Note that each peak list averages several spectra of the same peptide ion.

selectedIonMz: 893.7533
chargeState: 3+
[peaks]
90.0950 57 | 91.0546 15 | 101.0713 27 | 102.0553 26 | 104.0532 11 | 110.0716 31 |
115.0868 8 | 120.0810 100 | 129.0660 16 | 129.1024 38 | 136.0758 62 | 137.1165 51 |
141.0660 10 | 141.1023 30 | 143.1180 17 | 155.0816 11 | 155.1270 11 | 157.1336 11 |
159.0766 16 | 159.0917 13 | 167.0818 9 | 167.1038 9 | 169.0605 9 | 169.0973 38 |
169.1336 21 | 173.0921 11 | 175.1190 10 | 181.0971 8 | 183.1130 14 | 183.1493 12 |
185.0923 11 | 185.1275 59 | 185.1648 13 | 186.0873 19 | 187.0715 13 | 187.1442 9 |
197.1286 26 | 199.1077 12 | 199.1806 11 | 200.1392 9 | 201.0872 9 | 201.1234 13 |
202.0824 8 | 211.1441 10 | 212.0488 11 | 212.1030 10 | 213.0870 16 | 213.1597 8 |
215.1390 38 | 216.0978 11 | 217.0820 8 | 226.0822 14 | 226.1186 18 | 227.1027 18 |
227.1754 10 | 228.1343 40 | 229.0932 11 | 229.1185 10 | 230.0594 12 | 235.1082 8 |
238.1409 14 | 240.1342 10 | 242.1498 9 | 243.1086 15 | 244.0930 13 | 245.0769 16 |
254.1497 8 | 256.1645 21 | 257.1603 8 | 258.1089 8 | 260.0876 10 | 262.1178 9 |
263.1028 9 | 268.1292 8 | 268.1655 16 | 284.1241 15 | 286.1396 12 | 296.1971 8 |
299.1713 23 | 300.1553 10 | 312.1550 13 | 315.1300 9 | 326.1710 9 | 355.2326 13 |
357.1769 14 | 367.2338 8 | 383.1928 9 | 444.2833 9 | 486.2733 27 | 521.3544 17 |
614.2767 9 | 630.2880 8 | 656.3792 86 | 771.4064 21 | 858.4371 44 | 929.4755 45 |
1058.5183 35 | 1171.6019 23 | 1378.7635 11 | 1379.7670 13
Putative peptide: IENQEGLNNF[Deamidated]DEILEASDGIMVAR[Deamidated], uncertain, 60%
Matched peaks:
| m/z | ion |
|---|---|
| 120.0810 | immonium F |
| 215.1390 | a2 |
| 101.0713 | immonium Q |
| 102.0553 | immonium E |
| 159.0766 | y1-NH3 |
| 357.1769 | b3 |
| 104.0532 | immonium M |
| 614.2767 | b5 |

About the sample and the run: Organism of origin: Escherichia coli. The data were collected using HCD fragmentation.